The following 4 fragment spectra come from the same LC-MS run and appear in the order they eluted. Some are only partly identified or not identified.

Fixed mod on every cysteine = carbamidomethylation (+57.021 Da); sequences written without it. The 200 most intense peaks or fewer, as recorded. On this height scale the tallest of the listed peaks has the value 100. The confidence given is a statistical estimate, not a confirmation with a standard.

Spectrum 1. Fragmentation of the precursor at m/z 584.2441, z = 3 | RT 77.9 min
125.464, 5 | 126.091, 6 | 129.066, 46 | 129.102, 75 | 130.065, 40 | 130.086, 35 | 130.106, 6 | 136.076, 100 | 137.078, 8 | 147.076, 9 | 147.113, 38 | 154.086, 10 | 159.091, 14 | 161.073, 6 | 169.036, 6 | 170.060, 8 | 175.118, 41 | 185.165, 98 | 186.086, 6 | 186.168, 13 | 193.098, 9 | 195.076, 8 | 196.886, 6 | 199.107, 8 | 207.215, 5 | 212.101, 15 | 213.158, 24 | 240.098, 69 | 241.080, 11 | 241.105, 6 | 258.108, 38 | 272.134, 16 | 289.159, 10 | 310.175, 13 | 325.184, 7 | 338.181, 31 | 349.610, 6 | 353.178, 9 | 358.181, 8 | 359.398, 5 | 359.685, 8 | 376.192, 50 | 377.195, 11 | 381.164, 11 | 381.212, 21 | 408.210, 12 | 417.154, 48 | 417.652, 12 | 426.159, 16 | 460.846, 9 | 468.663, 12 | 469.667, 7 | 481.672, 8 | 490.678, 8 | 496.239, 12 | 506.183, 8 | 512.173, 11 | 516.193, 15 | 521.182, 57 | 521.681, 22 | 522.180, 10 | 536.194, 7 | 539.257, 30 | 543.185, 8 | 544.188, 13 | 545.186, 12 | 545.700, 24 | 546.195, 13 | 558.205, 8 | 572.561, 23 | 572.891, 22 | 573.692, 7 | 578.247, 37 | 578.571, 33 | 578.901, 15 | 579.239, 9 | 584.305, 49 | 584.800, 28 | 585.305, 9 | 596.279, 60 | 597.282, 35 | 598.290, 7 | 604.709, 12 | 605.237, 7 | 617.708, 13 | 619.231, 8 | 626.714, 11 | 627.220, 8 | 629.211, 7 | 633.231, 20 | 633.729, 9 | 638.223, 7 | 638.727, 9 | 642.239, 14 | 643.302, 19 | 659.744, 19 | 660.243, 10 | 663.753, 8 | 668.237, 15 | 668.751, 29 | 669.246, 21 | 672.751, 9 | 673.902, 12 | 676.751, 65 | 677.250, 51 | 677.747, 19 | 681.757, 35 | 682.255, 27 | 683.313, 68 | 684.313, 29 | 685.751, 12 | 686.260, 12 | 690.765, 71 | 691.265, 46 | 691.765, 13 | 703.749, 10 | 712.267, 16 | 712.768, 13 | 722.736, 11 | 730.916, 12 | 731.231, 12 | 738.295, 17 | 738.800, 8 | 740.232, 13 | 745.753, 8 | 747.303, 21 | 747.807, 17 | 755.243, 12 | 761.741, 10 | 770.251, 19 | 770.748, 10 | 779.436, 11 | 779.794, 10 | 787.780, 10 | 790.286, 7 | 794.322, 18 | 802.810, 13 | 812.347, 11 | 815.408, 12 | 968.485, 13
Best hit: EQLPTEDEQFDAYK with a potassium ion in place of a proton (+37.956 Da) (unlocalised) [highly likely, 90%]
What each peak is: 129.102 is y1-H2O; 130.086 is y1-NH3; 130.106 is y1-H2O isotope; 136.076 is immonium Y; 137.078 is immonium Y isotope; 147.076 is y2-NH3++; 147.113 is y1; 240.098 is b2-H2O; 241.080 is b2-NH3; 258.108 is b2; 310.175 is y2; 353.178 is b3-H2O; 381.212 is y3; 460.846 is y11+++; 496.239 is y4; 578.571 is p-NH3+++; 578.901 is p-NH3+++ isotope; 579.239 is p-NH3+++ 2nd isotope; 642.239 is y10++; 643.302 is y5; 690.765 is y11++; 691.265 is y11++ isotope; 691.765 is y11++ 2nd isotope

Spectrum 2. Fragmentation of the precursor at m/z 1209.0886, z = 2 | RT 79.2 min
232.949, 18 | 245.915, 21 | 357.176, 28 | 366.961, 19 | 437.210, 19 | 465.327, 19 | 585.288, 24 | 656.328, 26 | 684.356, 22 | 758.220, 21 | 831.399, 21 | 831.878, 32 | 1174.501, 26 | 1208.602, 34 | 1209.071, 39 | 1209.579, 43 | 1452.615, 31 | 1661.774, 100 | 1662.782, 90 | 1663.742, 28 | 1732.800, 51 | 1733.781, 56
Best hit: GADLVEVAPIYDHSEQTANTASK with an M+1 precursor [about even, 60%]
What each peak is: 357.176 is b4; 585.288 is b6; 684.356 is b7; 831.399 is y15++; 1661.774 is y15; 1662.782 is y15 isotope; 1732.800 is y16

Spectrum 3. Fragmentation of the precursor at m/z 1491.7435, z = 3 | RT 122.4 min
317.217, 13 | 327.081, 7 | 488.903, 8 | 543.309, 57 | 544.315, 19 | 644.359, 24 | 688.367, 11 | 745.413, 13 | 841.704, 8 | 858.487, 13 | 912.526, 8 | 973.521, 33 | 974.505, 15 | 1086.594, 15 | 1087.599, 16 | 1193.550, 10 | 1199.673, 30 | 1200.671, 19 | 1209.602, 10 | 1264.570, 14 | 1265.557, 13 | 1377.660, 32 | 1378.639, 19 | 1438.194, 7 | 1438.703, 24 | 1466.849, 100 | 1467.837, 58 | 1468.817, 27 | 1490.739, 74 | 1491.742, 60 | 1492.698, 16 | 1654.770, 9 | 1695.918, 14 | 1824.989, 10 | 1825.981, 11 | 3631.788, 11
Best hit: KLSEVMSSDSEALIYTDITQCFQETQPAVLIDLTTPEIGK with an M+2 precursor [more likely than not, 80%]
What each peak is: 317.217 is y3; 543.309 is y5; 544.315 is y5 isotope; 644.359 is y6; 688.367 is b6; 745.413 is y7; 858.487 is y8; 973.521 is y9; 1086.594 is y10; 1087.599 is y10 isotope; 1193.550 is b11; 1199.673 is y11; 1200.671 is y11 isotope; 1264.570 is b12; 1377.660 is b13; 1466.849 is y14; 1695.918 is y16; 1824.989 is y17; 1825.981 is y17 isotope

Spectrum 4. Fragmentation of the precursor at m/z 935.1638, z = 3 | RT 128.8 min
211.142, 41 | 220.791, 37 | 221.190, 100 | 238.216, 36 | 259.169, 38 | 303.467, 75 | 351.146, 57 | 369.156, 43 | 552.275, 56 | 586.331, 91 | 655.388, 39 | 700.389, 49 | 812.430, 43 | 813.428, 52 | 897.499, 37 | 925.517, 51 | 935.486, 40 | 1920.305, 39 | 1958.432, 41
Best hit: RVLSAQIQQFVEMAFEIFLYQNK with an M+1 precursor [highly likely, 90%]
What each peak is: 552.275 is y4; 586.331 is b10++; 655.388 is b6; 700.389 is b12++; 812.430 is y6; 813.428 is y6 isotope; 925.517 is y7

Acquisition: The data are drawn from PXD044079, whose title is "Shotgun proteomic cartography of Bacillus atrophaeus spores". Biological source: Bacillus atrophaeus ATCC 9372. Experimental condition: strain: ATCC 9372; material: spores; extract: SDS-PAGE single band, trypsin digest. Proteolytic enzyme: trypsin. Which instrument? Q Exactive HF.